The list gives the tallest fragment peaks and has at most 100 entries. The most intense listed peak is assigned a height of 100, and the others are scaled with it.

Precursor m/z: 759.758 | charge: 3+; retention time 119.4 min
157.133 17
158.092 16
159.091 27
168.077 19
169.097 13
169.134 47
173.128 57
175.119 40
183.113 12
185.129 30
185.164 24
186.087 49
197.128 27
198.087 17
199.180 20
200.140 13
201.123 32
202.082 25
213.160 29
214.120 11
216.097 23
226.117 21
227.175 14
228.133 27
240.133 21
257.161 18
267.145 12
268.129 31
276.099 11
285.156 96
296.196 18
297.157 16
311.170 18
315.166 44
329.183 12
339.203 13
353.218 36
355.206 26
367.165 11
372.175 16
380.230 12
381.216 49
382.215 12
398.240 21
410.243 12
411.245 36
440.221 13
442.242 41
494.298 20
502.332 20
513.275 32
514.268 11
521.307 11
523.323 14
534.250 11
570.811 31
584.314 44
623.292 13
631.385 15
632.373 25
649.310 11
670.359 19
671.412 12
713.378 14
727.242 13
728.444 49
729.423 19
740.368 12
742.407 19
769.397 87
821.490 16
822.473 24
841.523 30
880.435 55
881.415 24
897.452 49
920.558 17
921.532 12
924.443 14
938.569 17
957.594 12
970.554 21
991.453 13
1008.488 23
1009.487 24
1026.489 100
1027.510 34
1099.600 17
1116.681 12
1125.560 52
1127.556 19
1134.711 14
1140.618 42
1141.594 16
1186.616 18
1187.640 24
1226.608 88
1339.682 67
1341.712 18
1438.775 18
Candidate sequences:
* QGVLLLNTVLTVEQGQAASHAK, probability 0.99
Modifications: none
Chemical formula: C99H169N29O32
Theoretical neutral mass: 2276.2488 Da
Backbone bonds with an ion: 14 of 21
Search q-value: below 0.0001
Residues whose order the peaks leave open: Q1-G2, L5-T8, G15-Q16, H20-K22
Annotation:
* 355.206 = y3
* 442.242 = y4
* 513.275 = y5
* 584.314 = y6
* 769.397 = y8
* 897.452 = y9
* 1026.489 = y10
* 1125.560 = y11
* 1226.608 = y12
* 1339.682 = y13
* 670.359 = y13^2+
* 1438.775 = y14
* 186.087 = b2
* 285.156 = b3
* 398.240 = b4
* 938.569 = b9
* 200.140 = y2-H2O
* 201.123 = y2-NH3
* 880.435 = y9-NH3
* 440.221 = y9-H2O^2+
* 1008.488 = y10-H2O
* 1009.487 = y10-NH3
* 168.077 = b2-H2O
* 267.145 = b3-H2O
* 268.129 = b3-NH3
* 380.230 = b4-H2O
* 381.216 = b4-NH3
* 494.298 = b5-NH3
* 821.490 = b8-H2O
* 822.473 = b8-NH3
* 920.558 = b9-H2O
* 921.532 = b9-NH3
* 158.092 = a2
* 257.161 = a3
* 185.164 = internal VL-CO
* 198.087 = internal NT-H2O
* 199.180 = internal LL-CO
* 213.160 = internal VL
* 216.097 = internal NT
* 227.175 = internal LL
* 228.133 = internal LN
* 297.157 = internal NTV-H2O
* 311.170 = internal LNT-H2O
* 315.166 = internal NTV
* 329.183 = internal LNT

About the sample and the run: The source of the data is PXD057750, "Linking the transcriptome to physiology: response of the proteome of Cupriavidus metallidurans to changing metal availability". The sample material stems from Cupriavidus metallidurans CH34. Ultrasonication, ultracentrifugation into soluble and membrane fractions, SP3 digestion with trypsin/Lys-C, C18 cleanup; 180 min nanoLC gradient, Orbitrap Exploris 480 with FAIMS, label-free. Proteolytic enzyme: trypsin. Instrument used: Orbitrap Exploris 480. Fragmentation used: HCD.